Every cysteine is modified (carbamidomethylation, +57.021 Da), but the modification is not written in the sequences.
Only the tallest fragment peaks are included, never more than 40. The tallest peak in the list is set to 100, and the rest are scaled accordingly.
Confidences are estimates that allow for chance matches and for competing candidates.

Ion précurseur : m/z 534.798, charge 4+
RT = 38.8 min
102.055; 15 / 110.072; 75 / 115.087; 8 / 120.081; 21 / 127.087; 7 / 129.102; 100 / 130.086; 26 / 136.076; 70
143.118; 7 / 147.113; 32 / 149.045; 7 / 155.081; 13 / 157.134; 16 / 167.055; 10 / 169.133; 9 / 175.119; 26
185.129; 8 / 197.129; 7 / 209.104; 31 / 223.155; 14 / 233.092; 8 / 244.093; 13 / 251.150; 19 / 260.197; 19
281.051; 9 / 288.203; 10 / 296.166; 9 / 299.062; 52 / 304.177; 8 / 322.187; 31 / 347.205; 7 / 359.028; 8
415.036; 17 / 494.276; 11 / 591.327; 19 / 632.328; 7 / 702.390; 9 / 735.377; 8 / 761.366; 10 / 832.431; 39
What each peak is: 147.113 [y1]; 260.197 [y2]; 632.328 [y5]; 761.366 [y6]; 185.129 [b2]; 322.187 [b3]; 129.102 [y1-H2O]; 130.086 [y1-NH3]; 304.177 [b3-H2O]; 157.134 [a2]; 102.055 [imm E]; 110.072 [imm H]
Top candidate: IAHLAGVKDQLTKENEELK (90%)
Bonds covered: 6 of 18 | Protein: Nucleoprotein TPR (TPR, P12270) | Position in protein: 1564-1582 | Order not shown by the fragments: I1-A2, L4-K13, N15-E17

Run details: Organism(s): Homo sapiens. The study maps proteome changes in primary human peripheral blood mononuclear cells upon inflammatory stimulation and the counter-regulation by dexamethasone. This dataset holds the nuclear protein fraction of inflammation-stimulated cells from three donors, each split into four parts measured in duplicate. The protein sample was treated with trypsin for digestion. How were the ions fragmented? By HCD.